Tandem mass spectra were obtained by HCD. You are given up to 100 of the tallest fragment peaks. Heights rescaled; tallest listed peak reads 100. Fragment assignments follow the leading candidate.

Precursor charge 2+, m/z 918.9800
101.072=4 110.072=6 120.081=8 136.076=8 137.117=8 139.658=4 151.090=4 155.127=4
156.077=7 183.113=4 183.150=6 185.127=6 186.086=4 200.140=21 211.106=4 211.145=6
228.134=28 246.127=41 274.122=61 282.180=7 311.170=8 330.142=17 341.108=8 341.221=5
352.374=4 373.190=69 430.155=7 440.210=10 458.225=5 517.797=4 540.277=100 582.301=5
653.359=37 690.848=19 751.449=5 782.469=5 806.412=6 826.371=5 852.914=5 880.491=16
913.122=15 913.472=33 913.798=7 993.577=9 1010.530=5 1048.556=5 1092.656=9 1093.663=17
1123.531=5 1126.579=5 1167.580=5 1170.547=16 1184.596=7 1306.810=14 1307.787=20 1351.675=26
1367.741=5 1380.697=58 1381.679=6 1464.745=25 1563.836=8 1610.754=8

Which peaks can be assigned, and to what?
| m/z | ion |
|---|---|
| 101.07 | imm(Q) |
| 110.07 | imm(H) |
| 156.08 | y1 |
| 183.15 | LP-28 internal |
| 200.14 | LN-28 internal |
| 211.15 | LP internal |
| 228.13 | LN internal |
| 246.13 | a2 |
| 274.12 | b2 |
| 330.14 | y3 |
| 341.22 | LNI internal |
| 373.19 | b3 |
| 540.28 | y5 |
| 653.36 | y6 |
| 826.37 | b7-18 |
| 880.49 | y8 |
| 993.58 | y9 |
| 1167.58 | b10-17 |
| 1184.60 | b10 |
| 1351.68 | y12 |
| 1563.84 | y14 |

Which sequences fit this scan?
C(cam)LVIDDQLNILPISSH [confident]

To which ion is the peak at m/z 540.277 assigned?
The ion y5 gives the peak at m/z 540.277; it corresponds to the last 5 residues (PISSH), charge 1+.

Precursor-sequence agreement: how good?
The error is +0.2 ppm, given a calculated m/z of 918.9798.

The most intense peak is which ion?
The identity of the m/z 540.277 peak is y5: the last 5 residues (PISSH), charge 1+.